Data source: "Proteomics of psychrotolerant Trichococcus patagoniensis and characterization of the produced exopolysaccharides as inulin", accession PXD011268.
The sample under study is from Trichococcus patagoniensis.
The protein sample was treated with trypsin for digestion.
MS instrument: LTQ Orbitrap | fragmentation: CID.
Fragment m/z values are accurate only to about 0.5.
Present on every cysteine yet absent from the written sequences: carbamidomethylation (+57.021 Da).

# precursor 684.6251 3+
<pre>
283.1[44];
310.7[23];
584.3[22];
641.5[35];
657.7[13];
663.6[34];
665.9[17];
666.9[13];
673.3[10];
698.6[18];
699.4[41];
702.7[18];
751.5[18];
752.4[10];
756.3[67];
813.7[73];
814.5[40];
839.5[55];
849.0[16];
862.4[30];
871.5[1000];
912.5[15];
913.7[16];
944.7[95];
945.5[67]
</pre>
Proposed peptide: YFDDDDM(+15.99)WNRAEAM(+15.99)LK (90%)
PTMs: oxidation on M7 and oxidation on M14
Formula: C88H126N22O31S2
Protein match: Threonine--tRNA ligase (thrS, A0A2T5IQX5)
Protein's organism: Trichococcus patagoniensis
Neutral mass: 2050.853 Da
Stretches of unproven order: Y1-F2, M7-K16
Assigned peaks: 871.5 -> y14(2+), 944.7 -> y15(2+) or b15-H2O(2+), 813.7 -> y13(2+), 756.3 -> y12(2+), 283.1 -> a2, 641.5 -> y10(2+), 862.4 -> y14-H2O(2+)